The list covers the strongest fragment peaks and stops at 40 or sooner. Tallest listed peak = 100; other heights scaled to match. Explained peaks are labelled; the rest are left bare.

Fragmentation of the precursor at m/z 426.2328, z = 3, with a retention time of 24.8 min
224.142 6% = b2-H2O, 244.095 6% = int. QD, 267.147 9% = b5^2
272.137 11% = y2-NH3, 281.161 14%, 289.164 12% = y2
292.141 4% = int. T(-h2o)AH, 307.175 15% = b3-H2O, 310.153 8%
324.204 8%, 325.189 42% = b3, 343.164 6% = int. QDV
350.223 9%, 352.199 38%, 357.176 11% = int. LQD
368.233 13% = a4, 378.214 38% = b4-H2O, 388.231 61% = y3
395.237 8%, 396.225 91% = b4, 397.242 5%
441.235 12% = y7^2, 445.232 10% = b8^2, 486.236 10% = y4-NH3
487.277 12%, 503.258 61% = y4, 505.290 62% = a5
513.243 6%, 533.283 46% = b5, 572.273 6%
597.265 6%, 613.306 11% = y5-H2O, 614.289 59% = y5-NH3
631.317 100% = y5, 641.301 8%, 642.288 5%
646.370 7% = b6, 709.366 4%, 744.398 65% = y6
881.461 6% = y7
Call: QLT(-h2o)AHLQDVNR
Estimated confidence: 0.85
Elemental formula: C54H89N19O17
Calculated monoisotopic mass: 1275.6684 Da
Precursor mass error: +6.4 ppm
Share of listed intensity explained: 85%
Cleavages seen: 7 of 10
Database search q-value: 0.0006
Species: Homo sapiens
Precursor neutral mass: 1275.677 Da
Stretches of unproven order: Q1-T3, N10-R11

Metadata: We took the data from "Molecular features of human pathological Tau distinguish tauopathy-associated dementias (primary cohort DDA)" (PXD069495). This sample is of Homo sapiens origin. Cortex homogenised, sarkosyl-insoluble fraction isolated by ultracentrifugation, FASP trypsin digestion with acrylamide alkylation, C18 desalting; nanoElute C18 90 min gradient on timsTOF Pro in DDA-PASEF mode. Sample conditions: material: cerebral cortex; clinical group: chronic traumatic encephalopathy; extract: sarkosyl-insoluble fraction. The proteins were cleaved with trypsin. Measurements were performed with timsTOF Pro as the instrument.